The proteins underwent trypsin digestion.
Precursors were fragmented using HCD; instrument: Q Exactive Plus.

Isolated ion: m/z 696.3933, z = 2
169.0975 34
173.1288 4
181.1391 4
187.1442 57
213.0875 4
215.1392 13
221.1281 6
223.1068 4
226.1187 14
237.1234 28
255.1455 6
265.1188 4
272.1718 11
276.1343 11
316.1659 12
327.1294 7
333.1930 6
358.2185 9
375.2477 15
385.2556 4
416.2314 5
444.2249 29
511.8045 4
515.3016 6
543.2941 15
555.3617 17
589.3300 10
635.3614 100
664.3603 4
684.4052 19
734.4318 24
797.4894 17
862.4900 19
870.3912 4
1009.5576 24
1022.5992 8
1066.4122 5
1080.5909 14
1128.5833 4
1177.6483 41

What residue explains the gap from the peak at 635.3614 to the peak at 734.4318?
Observed difference: 99.0704. Matching residue: valine (V). Residue mass: 99.0684.

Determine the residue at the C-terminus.
Arginine (R)

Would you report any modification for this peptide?
Yes, the following: a heavy SILAC label on R12.

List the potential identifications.
TLPAFQVPYPPR(+6.02) (confidence 0.99)

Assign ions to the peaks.
181.1391  y1
375.2477  y3
635.3614  y5
734.4318  y6
862.4900  y7
1009.5576  y8
1080.5909  y9
1177.6483  y10
589.3300  y10^2
215.1392  b2
358.2185  y3-NH3
187.1442  a2
169.0975  int. PA
276.1343  int. FQ
316.1659  int. PAF
444.2249  int. PAFQ
543.2941  int. PAFQV

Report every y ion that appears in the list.
y1, y3, y5, y6, y7, y8, y9 and y10.

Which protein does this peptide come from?
Endoplasmic reticulum protein SC65 (P3H4, Q92791), residues 122 to 133.

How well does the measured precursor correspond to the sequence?
Expected m/z 696.3925; deviation +1.1 ppm.